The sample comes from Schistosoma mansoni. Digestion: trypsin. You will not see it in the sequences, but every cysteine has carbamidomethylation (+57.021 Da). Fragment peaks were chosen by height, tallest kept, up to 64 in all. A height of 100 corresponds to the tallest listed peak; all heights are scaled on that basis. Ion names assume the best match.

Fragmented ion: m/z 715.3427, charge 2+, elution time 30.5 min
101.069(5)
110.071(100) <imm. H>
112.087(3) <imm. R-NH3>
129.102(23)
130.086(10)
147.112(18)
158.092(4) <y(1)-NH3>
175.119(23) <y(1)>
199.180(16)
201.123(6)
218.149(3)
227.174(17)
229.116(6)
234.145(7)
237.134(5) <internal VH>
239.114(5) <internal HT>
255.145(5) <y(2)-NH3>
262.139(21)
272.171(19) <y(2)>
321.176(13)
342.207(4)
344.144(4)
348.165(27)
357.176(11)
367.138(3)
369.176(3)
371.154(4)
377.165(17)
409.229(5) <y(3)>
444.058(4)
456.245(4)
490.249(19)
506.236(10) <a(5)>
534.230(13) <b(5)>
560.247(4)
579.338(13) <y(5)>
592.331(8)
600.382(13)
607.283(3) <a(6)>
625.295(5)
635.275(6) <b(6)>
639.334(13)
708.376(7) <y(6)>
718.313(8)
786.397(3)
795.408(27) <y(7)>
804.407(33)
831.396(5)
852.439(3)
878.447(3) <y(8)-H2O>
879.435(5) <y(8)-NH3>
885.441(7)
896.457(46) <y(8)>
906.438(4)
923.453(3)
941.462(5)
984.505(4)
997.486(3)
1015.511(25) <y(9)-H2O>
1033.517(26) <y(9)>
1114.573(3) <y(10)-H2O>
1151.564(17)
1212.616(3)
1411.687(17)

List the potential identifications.
[Gln->pyro-Glu]-QADVHTSEGLHPR
Match probability: 99%
Could also be: nothing close

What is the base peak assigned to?
For m/z 110.071, the assignment is imm. H: the immonium ion of histidine.

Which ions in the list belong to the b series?
b5 and b6.